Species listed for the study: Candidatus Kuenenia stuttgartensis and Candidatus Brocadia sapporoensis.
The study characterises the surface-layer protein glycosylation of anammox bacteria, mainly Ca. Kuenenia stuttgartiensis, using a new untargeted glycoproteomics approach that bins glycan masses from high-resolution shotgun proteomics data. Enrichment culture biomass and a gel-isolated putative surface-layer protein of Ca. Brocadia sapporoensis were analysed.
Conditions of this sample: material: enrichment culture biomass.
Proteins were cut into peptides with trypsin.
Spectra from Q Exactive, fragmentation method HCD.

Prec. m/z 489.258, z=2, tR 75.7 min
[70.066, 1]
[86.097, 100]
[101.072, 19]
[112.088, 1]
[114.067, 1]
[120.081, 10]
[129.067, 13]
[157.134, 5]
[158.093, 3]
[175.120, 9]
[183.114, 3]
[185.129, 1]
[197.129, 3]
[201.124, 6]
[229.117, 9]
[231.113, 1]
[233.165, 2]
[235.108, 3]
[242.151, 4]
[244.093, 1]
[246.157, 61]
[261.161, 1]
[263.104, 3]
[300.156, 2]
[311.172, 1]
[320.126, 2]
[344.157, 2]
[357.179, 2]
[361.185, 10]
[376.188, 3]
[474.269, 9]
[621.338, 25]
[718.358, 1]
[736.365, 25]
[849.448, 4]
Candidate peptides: {"GALDFLDAR": "99%"}
PTMs: none | Molecular formula: C43H68N12O14 | Backbone bonds with an ion: 7 of 8 | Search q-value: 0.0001 | Protein: Putative PQQ biosynthesis protein C (pqqC, Q1PYI1) | Residues: 215-223 | Precursor neutral mass: 976.501 Da | Residues the ladder does not order: G1-A2
Fragment annotation:
ion	m/z
imm(L/I)	86.10
a2	101.07
imm(R-NH3)	112.09
imm(F)	120.08
b2	129.07
int AL-CO	157.13
y1-NH3	158.09
y1	175.12
int AL	185.13
int LD-CO	201.12
int LD	229.12
int FL-CO	233.17
int DF-CO	235.11
b3	242.15
y2	246.16
int FL	261.16
int DF	263.10
int ALD	300.16
y5++	311.17
y3-NH3	344.16
b4	357.18
y3	361.19
int LDF	376.19
y4	474.27
y5	621.34
y6-H2O	718.36
y6	736.37
y7	849.45